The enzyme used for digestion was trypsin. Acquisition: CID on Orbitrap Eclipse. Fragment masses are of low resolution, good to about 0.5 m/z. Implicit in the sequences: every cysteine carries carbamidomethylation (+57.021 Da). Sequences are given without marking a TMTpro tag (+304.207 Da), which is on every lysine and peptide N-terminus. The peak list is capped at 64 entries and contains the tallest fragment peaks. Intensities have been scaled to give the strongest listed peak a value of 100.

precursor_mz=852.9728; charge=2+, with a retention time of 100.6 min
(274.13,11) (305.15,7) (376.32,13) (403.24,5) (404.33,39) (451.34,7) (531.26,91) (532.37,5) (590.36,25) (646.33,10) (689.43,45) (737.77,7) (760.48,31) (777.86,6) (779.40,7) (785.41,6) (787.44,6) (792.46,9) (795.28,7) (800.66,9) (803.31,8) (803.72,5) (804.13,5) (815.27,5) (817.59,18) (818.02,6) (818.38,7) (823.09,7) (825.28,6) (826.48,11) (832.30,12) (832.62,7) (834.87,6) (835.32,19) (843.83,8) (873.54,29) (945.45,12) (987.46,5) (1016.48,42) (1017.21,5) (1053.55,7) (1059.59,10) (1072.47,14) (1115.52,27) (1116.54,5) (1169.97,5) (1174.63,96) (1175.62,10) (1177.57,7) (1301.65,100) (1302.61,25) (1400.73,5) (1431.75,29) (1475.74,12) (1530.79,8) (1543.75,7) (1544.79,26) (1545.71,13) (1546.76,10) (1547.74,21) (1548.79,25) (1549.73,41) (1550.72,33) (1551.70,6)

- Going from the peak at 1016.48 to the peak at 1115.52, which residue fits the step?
  The spacing comes out at 99.04. That corresponds to valine (V), residue mass 99.07.

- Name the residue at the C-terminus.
  Arginine, R.

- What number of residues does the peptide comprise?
  Length: 12 residues.

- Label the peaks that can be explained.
  274.13: y(2)+ | 403.24: y(3)+ | 531.26: y(5)+ | 646.33: y(6)+ | 832.30: y(7)+ | 945.45: y(8)+ | 1016.48: y(9)+ | 1115.52: y(10)+ | 1301.65: y(11)+ | 404.33: b(1)+ | 590.36: b(2)+ | 689.43: b(3)+ | 760.48: b(4)+ | 873.54: b(5)+ | 1059.59: b(6)+ | 1174.63: b(7)+ | 1431.75: b(10)+ | 1530.79: b(11)+ | 815.27: y(7)-NH3+ | 376.32: a(1)+ | 843.83: precursor-H2O++ | 532.37: y(5)+ isotope | 1116.54: y(10)+ isotope | 1175.62: b(7)+ isotope

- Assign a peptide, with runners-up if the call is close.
  VWVALWDGAEVR, probability 99%

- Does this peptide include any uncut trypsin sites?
  None were missed.